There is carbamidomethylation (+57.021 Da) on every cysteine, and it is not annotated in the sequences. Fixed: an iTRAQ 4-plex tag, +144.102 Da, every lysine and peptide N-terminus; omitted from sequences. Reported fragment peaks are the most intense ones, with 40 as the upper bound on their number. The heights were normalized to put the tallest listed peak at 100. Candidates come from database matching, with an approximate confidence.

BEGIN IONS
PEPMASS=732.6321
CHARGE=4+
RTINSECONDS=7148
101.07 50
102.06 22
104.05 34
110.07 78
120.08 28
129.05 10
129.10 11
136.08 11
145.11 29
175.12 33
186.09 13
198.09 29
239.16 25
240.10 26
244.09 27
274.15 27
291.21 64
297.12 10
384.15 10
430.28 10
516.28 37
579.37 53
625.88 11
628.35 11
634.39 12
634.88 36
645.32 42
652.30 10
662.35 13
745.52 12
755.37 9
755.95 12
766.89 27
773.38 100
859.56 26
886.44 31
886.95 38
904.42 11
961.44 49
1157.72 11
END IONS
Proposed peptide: ELEEQMGVNEQLQGQLNS(ph)LKK
ID confidence: 0.99
Could also be: none in contention
PTMs: phosphorylation on S18
Calculated monoisotopic mass: 2926.4837 Da
Precursor mass error: +5.3 ppm
Share of listed intensity explained: 58%
Cleavages seen: 8 of 20
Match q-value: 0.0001
Protein: Cingulin-like protein 1 (Cgnl1, Q6AW69)
Neutral mass: 2926.499 Da
Order not fixed by the main ion series: L2-E3, V8-Q13, G14-K20
Peak identities:
m/z 101.07: imm(Q)
m/z 102.06: imm(E)
m/z 104.05: imm(M)
m/z 145.11: whole tag
m/z 186.09: int QG
m/z 244.09: int NE
m/z 274.15: b_1
m/z 291.21: y_1
m/z 430.28: y_5-H3PO4++
m/z 516.28: b_3
m/z 579.37: y_8-H3PO4++
m/z 628.35: y_8++
m/z 645.32: b_4
m/z 745.52: y_4-H3PO4
m/z 755.37: b_5-H2O
m/z 773.38: b_5
m/z 859.56: y_5-H3PO4
m/z 904.42: b_6
m/z 961.44: b_7
m/z 1157.72: y_8-H3PO4

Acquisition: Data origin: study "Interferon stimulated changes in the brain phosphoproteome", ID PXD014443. The sample derives from Mus musculus. Conditions of this sample: material: primary astrocytes; extract: singly phosphorylated peptides; fraction: 2. Proteolysis was carried out with trypsin. Acquisition was done on Q Exactive.